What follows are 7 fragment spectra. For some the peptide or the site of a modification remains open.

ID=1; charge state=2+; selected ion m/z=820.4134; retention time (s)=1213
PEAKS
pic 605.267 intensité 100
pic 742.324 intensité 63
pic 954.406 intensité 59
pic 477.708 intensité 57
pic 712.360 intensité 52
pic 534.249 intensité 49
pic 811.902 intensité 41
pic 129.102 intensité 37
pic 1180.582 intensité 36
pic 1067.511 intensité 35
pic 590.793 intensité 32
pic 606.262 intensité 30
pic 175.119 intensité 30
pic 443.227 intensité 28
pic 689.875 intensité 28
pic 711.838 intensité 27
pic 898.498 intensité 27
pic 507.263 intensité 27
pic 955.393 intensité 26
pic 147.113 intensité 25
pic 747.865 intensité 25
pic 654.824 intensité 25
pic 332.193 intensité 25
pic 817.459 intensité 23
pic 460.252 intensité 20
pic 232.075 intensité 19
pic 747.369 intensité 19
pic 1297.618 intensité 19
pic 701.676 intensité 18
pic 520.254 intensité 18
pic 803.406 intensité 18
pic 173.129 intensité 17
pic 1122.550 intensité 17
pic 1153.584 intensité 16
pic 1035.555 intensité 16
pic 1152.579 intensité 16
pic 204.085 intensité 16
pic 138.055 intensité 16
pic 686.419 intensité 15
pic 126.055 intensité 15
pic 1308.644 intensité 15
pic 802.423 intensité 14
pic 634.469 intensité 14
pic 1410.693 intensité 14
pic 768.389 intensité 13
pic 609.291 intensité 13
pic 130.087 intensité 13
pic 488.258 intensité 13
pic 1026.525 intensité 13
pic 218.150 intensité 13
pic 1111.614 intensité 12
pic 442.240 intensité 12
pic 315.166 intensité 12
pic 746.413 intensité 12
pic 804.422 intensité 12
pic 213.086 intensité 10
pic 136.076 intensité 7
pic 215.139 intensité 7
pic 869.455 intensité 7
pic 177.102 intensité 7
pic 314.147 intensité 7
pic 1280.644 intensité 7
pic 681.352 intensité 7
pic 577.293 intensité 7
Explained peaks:
147.113 → y1
218.150 → y2
332.193 → y3
460.252 → y4
686.419 → y6
898.498 → y8
1035.555 → y9
605.267 → b4
742.324 → b5
954.406 → b7
477.708 → b7²⁺
534.249 → b8²⁺
1180.582 → b9
590.793 → b9²⁺
1308.644 → b10
654.824 → b10²⁺
711.838 → b11²⁺
747.369 → b12²⁺
129.102 → y1-H2O
130.087 → y1-NH3
315.166 → y3-NH3
442.240 → y4-H2O
443.227 → y4-NH3
177.102 → a1
1152.579 → a9
1280.644 → a10
811.902 → precursor-NH3²⁺
213.086 → int PD
314.147 → int QNA
681.352 → int PDLIQN
747.865 → b12²⁺+i
1153.584 → a9+i
Putative IDs: {"(+57.02)-FREDHPDLIQNAK": "50%", "FRED(+57.02)HPDLIQNAK": "10%", "FRE(+57.02)DHPDLIQNAK": "10%"}
The peaks do not settle the modification site.

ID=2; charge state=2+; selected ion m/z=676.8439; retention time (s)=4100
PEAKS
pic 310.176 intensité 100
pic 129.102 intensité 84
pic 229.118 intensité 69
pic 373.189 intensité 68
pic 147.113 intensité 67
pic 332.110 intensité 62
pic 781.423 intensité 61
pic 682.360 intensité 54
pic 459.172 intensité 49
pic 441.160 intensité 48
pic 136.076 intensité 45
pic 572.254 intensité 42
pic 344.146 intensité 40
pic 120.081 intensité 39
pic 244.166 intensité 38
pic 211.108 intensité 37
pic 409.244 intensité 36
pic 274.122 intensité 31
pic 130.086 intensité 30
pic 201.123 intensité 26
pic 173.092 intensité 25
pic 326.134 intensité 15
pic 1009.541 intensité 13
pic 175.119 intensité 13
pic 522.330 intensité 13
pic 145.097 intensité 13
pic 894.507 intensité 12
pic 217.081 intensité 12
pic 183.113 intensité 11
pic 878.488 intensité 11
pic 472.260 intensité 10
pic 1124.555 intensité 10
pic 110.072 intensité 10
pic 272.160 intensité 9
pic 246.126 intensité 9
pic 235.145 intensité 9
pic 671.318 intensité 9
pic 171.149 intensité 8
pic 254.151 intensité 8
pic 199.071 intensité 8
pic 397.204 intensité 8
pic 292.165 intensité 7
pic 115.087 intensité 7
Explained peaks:
147.113 → y1
310.176 → y2
409.244 → y3
522.330 → y4
682.360 → y5
781.423 → y6
894.507 → y7
1009.541 → y8
1124.555 → y9
229.118 → b2
344.146 → b3
459.172 → b4
572.254 → b5
671.318 → b6
129.102 → y1-H2O
130.086 → y1-NH3
292.165 → y2-H2O
211.108 → b2-H2O
326.134 → b3-H2O
441.160 → b4-H2O
201.123 → a2
199.071 → int TD-H2O
217.081 → int TD
246.126 → int C(+57.02)L-CO
274.122 → int C(+57.02)L
332.110 → int TDD
373.189 → int LVC(+57.02)
472.260 → int VC(+57.02)LV
136.076 → imm(Y)
Putative IDs: {"(+27.99)-VTDDLVC(+57.02)LVYK": "90%"}
Theoretical neutral mass: 1351.6694 Da; Species: Homo sapiens; Residues the ladder does not order: V1-T2

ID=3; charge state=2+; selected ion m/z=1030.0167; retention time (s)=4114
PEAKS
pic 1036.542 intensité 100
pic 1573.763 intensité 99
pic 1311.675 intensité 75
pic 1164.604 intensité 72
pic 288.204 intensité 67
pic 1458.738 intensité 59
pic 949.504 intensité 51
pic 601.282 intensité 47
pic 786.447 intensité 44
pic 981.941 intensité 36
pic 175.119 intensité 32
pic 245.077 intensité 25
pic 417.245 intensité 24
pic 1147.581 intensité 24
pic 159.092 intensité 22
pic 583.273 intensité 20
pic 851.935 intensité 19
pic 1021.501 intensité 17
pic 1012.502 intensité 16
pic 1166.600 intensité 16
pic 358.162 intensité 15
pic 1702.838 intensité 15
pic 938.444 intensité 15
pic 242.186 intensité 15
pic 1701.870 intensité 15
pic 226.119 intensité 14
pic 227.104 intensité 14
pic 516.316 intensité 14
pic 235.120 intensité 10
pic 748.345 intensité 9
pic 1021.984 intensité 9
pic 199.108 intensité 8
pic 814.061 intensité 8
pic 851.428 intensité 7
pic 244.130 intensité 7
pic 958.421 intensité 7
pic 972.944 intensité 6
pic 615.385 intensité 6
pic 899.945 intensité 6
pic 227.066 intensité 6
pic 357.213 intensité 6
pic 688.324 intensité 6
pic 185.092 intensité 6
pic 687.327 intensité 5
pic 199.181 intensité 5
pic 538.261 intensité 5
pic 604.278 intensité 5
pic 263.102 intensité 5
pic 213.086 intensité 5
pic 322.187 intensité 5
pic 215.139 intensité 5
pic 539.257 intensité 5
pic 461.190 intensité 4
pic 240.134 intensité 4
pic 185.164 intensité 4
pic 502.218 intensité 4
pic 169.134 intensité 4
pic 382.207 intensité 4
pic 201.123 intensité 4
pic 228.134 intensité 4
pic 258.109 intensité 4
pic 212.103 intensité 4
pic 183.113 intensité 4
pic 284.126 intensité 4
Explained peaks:
175.119 → y1
288.204 → y2
417.245 → y3
516.316 → y4
615.385 → y5
786.447 → y7
949.504 → y8
1036.542 → y9
1164.604 → y10
1311.675 → y11
1458.738 → y12
1573.763 → y13
1701.870 → y14
851.428 → y14²⁺
245.077 → b2
358.162 → b3
601.282 → b5
748.345 → b6
1147.581 → y10-NH3
227.066 → b2-H2O
583.273 → b5-H2O
1021.501 → precursor-NH3²⁺
242.186 → int LK
244.130 → int KD
263.102 → int DF
357.213 → int LKD
Putative IDs: {"(+27.99)-SELKDFFQSYGNVVELR": "85%", "S(+27.99)ELKDFFQSYGNVVELR": "5%"}
The peaks do not settle the modification site.
Theoretical neutral mass: 2058.0058 Da; Species: Homo sapiens; Residues the ladder does not order: S1-E2, G11-N12

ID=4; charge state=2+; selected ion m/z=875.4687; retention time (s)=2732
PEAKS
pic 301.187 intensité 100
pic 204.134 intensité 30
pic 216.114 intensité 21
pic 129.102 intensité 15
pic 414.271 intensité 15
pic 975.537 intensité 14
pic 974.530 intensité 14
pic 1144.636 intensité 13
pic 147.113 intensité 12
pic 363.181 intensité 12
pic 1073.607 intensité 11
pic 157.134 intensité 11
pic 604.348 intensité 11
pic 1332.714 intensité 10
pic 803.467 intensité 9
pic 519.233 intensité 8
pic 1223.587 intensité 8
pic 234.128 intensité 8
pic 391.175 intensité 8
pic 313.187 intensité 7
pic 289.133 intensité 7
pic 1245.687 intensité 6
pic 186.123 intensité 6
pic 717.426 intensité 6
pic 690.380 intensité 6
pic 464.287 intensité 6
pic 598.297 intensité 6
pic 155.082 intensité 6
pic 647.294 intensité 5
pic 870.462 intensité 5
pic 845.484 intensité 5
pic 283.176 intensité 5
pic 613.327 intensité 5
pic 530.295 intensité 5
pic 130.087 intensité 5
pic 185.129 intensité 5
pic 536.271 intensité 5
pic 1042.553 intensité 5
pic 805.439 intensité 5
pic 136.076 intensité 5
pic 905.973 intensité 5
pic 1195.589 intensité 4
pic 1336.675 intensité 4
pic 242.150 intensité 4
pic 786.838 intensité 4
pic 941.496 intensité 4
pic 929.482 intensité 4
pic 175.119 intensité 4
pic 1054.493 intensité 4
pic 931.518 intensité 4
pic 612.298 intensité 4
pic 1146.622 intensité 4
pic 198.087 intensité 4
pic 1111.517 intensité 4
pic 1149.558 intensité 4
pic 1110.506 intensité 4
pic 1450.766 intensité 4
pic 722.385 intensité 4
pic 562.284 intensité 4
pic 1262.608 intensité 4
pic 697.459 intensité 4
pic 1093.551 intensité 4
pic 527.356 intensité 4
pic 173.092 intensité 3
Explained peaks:
147.113 → y1
204.134 → y2
301.187 → y3
414.271 → y4
527.356 → y5
697.459 → y7
975.537 → y9
391.175 → b2
519.233 → b3
647.294 → b4
1110.506 → b8
1223.587 → b9
612.298 → b9²⁺
1336.675 → b10
129.102 → y1-H2O
130.087 → y1-NH3
186.123 → y2-H2O
283.176 → y3-H2O
216.114 → a1
363.181 → a2
1195.589 → a9
155.082 → int PG
136.076 → imm(Y)
1111.517 → b8+i
Putative IDs: {"(+57.02)-WFQQKYDGIILPGK": "75%"}

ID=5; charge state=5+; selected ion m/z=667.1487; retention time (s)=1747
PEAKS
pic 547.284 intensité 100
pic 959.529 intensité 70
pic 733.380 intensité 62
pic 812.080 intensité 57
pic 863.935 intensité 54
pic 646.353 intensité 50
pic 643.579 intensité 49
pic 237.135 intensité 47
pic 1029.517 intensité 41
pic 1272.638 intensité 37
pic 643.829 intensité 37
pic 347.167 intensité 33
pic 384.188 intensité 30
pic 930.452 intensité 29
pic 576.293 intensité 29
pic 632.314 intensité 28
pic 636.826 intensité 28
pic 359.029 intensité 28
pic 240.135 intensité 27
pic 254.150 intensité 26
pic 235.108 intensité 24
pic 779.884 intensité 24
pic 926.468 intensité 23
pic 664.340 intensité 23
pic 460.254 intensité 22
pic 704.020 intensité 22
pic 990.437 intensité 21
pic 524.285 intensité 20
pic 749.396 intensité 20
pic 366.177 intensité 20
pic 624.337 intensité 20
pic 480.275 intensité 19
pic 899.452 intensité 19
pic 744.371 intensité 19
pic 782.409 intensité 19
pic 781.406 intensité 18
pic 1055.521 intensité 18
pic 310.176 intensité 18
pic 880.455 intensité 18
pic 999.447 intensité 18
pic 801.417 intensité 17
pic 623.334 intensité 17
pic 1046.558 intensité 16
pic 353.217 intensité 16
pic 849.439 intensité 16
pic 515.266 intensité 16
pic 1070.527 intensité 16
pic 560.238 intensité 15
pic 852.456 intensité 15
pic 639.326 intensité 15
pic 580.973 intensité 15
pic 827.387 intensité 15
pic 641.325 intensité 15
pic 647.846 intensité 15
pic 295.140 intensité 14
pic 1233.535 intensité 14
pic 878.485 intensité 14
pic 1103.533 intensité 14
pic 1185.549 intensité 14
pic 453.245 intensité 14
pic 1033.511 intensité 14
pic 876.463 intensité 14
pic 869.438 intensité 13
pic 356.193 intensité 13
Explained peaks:
576.293 → y4
1033.511 → y8
1272.638 → y11
636.826 → y11²⁺
744.371 → y14²⁺
779.884 → y15²⁺
863.935 → y17²⁺
899.452 → y18²⁺
1055.521 → y22²⁺
704.020 → y22³⁺
926.468 → y19-NH3²⁺
254.150 → b3-H2O
353.217 → b4-H2O
240.135 → int AAP
384.188 → int PGSAA
453.245 → int PAGGAV
Putative IDs: {"LASVPAGGAVAVSAAPGSAAPAAGSAPAAAEEKK(+57.02)DEK": "15%", "LASVPAGGAVAVSAAPGSAAPAAGSAPAAAEEKKD(+57.02)EK": "10%", "LASVPAGGAVAVSAAPGSAAPAAGSAPAAAEEKKDE(+57.02)K": "5%"}
The peaks do not settle the modification site.

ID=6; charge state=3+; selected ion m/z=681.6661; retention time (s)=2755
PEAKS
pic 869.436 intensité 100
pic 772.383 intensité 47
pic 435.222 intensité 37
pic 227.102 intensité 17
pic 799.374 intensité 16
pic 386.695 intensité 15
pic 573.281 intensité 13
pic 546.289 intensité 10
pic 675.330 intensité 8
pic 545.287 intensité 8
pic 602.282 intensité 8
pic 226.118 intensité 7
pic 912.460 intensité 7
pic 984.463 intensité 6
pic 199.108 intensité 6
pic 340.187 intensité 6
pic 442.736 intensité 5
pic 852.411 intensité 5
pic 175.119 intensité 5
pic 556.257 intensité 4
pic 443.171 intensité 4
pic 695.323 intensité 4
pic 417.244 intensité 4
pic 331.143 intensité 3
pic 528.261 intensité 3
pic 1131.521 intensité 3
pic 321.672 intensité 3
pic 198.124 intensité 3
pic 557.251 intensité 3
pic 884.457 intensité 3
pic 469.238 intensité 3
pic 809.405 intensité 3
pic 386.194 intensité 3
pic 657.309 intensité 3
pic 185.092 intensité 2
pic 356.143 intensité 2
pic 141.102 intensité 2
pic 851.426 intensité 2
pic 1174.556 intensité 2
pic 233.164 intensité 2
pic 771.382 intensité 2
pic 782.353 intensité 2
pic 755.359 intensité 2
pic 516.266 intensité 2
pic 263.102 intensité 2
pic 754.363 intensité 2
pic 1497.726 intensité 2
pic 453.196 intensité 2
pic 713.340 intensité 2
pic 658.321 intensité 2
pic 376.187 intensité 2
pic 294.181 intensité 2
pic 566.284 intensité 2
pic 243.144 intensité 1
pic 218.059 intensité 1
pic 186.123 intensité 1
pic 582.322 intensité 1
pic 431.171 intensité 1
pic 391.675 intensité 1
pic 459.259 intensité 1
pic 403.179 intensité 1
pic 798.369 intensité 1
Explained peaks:
175.119 → y1
417.244 → y3
546.289 → y4
675.330 → y5
772.383 → y6
386.695 → y6²⁺
869.436 → y7
435.222 → y7²⁺
984.463 → y8
1131.521 → y9
243.144 → b2
403.179 → b3
573.281 → b5
799.374 → b7
912.460 → b8
1174.556 → b10
755.359 → y6-NH3
851.426 → y7-H2O
852.411 → y7-NH3
226.118 → b2-NH3
443.171 → b4-NH3
556.257 → b5-NH3
782.353 → b7-NH3
391.675 → b7-NH3²⁺
545.287 → a5
771.382 → a7
199.108 → int PE-CO
218.059 → int C(+57.02)G
227.102 → int PE
263.102 → int FD
331.143 → int C(+57.02)GL
340.187 → int LPE
356.143 → int PEE
376.187 → int IFD
453.196 → int PPEE
566.284 → int PPEEL
602.282 → int PEIFD
695.323 → int PPEELE
Putative IDs: {"(+57.02)-GKC(+57.02)GLPEIFDPPEELER": "75%"}

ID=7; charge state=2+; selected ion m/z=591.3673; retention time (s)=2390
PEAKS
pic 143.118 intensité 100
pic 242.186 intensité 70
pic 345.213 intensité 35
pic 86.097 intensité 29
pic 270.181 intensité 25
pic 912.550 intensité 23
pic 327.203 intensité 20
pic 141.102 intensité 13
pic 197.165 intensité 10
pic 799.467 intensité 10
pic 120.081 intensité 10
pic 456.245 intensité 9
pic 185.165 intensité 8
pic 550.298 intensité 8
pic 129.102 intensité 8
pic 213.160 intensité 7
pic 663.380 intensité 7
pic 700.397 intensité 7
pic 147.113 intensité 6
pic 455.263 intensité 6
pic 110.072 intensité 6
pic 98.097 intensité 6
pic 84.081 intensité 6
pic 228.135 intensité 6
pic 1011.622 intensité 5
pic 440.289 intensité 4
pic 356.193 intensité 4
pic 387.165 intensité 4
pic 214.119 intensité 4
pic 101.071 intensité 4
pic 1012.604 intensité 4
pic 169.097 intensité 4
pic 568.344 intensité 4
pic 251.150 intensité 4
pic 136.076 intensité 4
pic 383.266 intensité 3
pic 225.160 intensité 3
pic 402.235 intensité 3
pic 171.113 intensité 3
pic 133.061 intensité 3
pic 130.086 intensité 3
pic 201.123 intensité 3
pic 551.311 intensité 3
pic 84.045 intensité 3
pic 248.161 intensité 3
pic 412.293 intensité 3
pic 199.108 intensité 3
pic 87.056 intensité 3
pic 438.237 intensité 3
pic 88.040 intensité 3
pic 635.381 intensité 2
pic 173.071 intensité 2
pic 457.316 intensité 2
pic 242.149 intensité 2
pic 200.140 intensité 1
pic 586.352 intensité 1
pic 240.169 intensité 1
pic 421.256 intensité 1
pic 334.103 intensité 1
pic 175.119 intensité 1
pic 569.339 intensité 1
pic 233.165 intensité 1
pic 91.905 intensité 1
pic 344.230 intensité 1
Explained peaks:
147.113 → y1
248.161 → y2
345.213 → y3
586.352 → y5
700.397 → y6
799.467 → y7
912.550 → y8
1011.622 → y9
171.113 → b1
270.181 → b2
383.266 → b3
129.102 → y1-H2O
130.086 → y1-NH3
327.203 → y3-H2O
455.263 → y4-H2O
456.245 → y4-NH3
568.344 → y5-H2O
143.118 → a1
242.186 → a2
185.165 → int VI-CO
199.108 → int PT
200.140 → int NL-CO
213.160 → int VI
214.119 → int VN
228.135 → int NL
242.149 → int LQ
356.193 → int NLQ
440.289 → int IVNL
84.045 → imm(Q-NH3)
84.081 → imm(K-NH3)
86.097 → imm(L/I)
87.056 → imm(N)
101.071 → imm(Q)
Putative IDs: {"(+57.02)-LVIVNLQPTK": "90%"}
Theoretical neutral mass: 1180.7180 Da; Species: Homo sapiens; Residues the ladder does not order: L6-Q7

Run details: The sample derives from Homo sapiens. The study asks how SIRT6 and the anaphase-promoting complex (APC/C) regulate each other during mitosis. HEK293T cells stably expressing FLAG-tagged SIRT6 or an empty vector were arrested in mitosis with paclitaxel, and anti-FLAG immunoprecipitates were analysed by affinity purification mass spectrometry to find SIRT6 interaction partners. The sample: strain: HEK293T; material: cells; treatment: paclitaxel (mitotic arrest); time: mitosis; medium: DMEM with 10% fetal bovine serum; extract: anti-FLAG immunoprecipitation, in-gel digest. Peptides were produced with trypsin as the protease. Instrument = Q Exactive HF; fragmentation = HCD.